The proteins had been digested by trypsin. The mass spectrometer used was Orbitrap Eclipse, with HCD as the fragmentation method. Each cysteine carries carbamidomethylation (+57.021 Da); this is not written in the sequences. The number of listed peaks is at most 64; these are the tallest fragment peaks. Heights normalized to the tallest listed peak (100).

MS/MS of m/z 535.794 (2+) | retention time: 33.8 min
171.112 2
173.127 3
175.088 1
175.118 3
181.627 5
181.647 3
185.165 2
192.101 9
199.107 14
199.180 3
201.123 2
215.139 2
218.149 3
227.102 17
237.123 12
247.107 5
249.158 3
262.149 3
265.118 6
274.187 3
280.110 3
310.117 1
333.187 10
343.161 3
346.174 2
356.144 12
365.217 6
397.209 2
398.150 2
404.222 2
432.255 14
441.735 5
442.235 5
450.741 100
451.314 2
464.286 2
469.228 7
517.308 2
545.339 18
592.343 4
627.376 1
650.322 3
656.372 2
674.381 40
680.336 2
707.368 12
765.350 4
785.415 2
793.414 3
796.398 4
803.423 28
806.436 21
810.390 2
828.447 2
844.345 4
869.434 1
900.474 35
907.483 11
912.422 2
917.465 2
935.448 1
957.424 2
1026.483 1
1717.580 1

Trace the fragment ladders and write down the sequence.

The precursor ion at m/z 535.794 carries charge 2+, so its neutral mass is 1069.573 Da.

y fragments, read from the C-terminus, starting with one water and one proton (19.018):
y1 175.118: +156.100 = R
y2 262.149: +87.031 = S
y3 333.187: +71.038 = A
y4 432.255: +99.068 = V
y5 545.339: +113.084 = L/I
y6 674.381: +129.042 = E
y7 803.423: +129.042 = E
y8 900.474: +97.051 = P
Interval from the last y ion to the full peptide (MH+): 170.11 = perhaps A + V, or G + L/I (order unknown)

b ladder as read from the N-terminus, with a proton (1.007) as the base:
b2 171.112: +170.105 = perhaps A + V, or G + L/I (order unknown)
b4 397.209: +226.097 = perhaps E + P (order unknown)

That gives (170.105 Da)PEELVASR; these steps do not settle the rest. Any L could be I.

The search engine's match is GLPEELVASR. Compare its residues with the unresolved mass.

170.105: GL, 170.106 by calculation
Its calculated mass is 1069.577 Da, and the precursor gives 1069.573.

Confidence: high, 99%
Identified fragments: b2 at 171.112; y1 at 175.118; PE-CO internal at 199.107; PE internal at 227.102; y2 at 262.149; y3 at 333.187; PEE internal at 356.144; b4 at 397.209; y4 at 432.255; y8-H2O^2 at 441.735; y8^2 at 450.741; LPEE internal at 469.228; y5 at 545.339; y6-H2O at 656.372; y6 at 674.381; y7-H2O at 785.415; y7 at 803.423; y8 at 900.474